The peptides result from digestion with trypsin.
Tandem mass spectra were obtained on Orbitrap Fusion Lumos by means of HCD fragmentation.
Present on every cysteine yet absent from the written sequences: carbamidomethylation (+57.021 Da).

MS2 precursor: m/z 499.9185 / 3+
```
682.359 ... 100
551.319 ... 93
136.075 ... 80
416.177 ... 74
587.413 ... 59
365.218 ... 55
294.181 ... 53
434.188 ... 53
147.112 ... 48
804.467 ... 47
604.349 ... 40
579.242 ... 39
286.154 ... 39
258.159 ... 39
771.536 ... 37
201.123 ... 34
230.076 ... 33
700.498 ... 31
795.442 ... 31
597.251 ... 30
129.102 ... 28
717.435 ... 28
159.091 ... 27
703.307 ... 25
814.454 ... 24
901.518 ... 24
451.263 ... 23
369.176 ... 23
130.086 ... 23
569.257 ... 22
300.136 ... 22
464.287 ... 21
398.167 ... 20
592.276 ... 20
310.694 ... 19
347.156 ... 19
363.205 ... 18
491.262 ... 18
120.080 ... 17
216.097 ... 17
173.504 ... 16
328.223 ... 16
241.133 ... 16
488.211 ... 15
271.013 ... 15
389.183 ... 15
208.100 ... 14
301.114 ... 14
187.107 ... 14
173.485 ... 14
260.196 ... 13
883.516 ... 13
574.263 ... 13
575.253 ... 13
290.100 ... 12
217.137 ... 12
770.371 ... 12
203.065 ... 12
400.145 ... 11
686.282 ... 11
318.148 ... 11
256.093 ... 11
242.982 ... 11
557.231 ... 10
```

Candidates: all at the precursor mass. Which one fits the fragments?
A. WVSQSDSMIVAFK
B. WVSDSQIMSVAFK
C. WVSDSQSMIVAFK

The answer is WVSDSQIMSVAFK, option B. Matched b and y ions by option: 7 for A, 11 for B and 9 for C.

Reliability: 0.99
Marked peaks: y1 = 147.112; y2 = 294.181; y3 = 365.218; y4 = 464.287; y5 = 551.319; y6 = 682.359; y7 = 795.442; b2 = 286.154; b4 = 488.211; b5 = 575.253; b6 = 703.307; y1-18 = 129.102; y1-17 = 130.086; b5-18 = 557.231; b6-17 = 686.282; a2 = 258.159; int. SDS = 290.100; int. MSV-18 = 300.136; int. MSV = 318.148; int. MSVA = 389.183; imm(F) = 120.080; imm(W) = 159.091